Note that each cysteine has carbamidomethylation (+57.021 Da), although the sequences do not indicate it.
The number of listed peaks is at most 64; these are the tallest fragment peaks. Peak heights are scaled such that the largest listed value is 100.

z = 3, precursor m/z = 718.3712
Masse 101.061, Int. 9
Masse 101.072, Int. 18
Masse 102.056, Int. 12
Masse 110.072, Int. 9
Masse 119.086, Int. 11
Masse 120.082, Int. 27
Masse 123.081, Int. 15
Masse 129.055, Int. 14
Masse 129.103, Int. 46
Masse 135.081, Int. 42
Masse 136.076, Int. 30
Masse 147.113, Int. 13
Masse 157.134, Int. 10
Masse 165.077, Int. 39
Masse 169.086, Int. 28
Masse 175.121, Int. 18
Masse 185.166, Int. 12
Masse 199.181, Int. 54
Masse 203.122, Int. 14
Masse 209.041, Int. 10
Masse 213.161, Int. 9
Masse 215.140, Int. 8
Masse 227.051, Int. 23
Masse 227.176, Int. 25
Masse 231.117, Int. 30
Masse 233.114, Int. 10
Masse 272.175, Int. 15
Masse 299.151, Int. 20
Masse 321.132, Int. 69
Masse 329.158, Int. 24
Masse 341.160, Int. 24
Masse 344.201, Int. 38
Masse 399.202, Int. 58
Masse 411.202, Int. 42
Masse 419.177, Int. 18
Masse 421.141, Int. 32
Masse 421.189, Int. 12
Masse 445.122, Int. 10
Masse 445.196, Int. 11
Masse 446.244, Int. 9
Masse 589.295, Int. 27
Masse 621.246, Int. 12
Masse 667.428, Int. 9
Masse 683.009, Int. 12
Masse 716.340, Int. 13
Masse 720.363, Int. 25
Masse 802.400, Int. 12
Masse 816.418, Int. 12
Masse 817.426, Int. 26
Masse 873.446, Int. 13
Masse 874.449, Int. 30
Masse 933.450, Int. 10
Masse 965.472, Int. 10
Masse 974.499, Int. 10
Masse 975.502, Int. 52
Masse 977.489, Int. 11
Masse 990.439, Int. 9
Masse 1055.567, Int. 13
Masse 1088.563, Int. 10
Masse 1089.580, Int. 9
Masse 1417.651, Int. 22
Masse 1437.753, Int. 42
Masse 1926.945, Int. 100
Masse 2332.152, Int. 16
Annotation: nothing assigned
Call: unknown
Neutral mass: 2152.092 Da

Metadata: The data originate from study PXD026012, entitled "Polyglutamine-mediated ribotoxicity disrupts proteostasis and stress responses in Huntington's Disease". The study covers Homo sapiens and Mus musculus. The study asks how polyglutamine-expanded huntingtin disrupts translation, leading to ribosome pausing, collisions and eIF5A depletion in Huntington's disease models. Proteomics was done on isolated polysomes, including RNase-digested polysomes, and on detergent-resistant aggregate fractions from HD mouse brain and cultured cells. Experimental condition: method: HCD, Orbitrap MS/MS peak list (MaxQuant). Digest: trypsin. Fragments with a clear isotope pattern were recalculated as singly charged ions.